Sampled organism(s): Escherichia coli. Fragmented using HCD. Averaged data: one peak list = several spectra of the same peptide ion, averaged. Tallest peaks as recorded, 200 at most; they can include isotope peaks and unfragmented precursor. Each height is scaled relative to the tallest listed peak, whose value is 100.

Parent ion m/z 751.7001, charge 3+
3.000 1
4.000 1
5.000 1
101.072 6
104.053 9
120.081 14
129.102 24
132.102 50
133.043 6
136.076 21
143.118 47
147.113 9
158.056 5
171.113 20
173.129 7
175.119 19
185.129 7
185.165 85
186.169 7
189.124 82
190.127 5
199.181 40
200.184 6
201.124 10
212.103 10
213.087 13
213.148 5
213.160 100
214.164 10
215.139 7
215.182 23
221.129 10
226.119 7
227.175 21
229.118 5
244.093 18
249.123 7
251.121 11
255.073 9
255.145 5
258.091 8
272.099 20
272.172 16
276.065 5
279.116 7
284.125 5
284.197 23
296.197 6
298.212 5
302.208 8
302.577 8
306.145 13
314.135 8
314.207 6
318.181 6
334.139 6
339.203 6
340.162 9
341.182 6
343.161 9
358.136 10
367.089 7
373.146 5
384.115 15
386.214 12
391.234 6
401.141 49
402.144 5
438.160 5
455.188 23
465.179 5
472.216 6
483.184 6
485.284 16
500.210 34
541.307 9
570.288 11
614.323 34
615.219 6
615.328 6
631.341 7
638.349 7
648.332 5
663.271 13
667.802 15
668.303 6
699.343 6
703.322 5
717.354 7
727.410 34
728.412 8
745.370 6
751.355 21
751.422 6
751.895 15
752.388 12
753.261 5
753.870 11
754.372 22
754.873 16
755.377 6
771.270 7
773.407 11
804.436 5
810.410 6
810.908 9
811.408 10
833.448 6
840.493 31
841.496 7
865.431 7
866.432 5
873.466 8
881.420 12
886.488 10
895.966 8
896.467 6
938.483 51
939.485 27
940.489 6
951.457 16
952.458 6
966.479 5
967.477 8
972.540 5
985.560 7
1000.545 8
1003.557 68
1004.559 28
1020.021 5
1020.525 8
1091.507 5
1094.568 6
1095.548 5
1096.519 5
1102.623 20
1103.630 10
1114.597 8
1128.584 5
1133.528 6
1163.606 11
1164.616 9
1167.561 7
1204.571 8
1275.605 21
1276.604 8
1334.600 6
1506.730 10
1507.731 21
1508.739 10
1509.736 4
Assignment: VLAPDTAGKFYPNQDC(cam)SSLGL
Assignment confidence: 90%
Also possible: none found
Modifications: carbamidomethylation on C16
Elemental formula: C99H153N25O33S
Bond coverage: 7 of 20
Order not shown by the fragments: V1-L2, P4-F10, P12-S18
Ion assignments: {"132.102": "y1", "189.124": "y2", "302.208": "y3", "213.160": "b2", "284.197": "b3", "1000.545": "b10", "1163.606": "b11", "171.113": "y2-H2O", "185.165": "a2", "972.540": "a10", "284.125": "int. APD", "314.135": "int. PDT", "340.162": "int. PNQ", "358.136": "int. NQD", "455.188": "int. PNQD", "570.288": "int. PDTAGK", "615.219": "int. PNQDC(cam)", "101.072": "imm Q", "120.081": "imm F", "133.043": "imm C(cam)", "136.076": "imm Y", "186.169": "a2 isotope", "190.127": "y2 isotope", "214.164": "b2 isotope", "1164.616": "b11 isotope"}